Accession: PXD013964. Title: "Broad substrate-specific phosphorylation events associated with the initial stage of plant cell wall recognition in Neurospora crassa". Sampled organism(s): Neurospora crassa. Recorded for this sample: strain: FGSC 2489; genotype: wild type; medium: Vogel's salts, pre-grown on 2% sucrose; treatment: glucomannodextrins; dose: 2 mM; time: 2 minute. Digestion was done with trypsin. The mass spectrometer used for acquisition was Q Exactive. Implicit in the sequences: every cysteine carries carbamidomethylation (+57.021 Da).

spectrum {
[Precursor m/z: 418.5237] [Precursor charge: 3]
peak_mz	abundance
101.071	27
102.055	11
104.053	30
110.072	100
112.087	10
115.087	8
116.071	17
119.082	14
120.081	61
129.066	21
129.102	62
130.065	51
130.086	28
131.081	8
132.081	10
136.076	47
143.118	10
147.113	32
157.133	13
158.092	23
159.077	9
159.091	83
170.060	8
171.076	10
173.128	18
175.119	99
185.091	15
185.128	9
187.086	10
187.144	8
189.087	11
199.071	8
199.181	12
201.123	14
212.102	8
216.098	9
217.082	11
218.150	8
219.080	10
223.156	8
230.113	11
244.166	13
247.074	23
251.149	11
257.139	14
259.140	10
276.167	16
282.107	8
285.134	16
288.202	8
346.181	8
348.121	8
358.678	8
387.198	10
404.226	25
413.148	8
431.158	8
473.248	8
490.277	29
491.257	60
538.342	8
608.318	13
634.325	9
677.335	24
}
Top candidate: MDTTQWSQTR (prob. 0.99)
Elemental formula: C51H80N16O19S
Precursor mass error: -1.1 ppm
Bonds covered: 7 of 9
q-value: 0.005
Protein: Elongation factor 1-alpha (tef-1, Q01372)
Position in protein: 156-165
Neutral mass: 1252.549 Da
Order not shown by the fragments: M1-D2, T4-Q5
Labelled peaks: 175.119 is y1, 159.091 is Imm-W, 491.257 is y4, 104.053 is Imm-M, 101.071 is Imm-Q, 404.226 is y3, 677.335 is y5, 247.074 is b2, 158.092 is y1-NH3, 276.167 is y2, 259.140 is y2-NH3, 112.087 is Imm-R-NH3, 219.080 is a2, 387.198 is y3-NH3, 473.248 is y4-H2O, 348.121 is b3, 431.158 is b4-H2O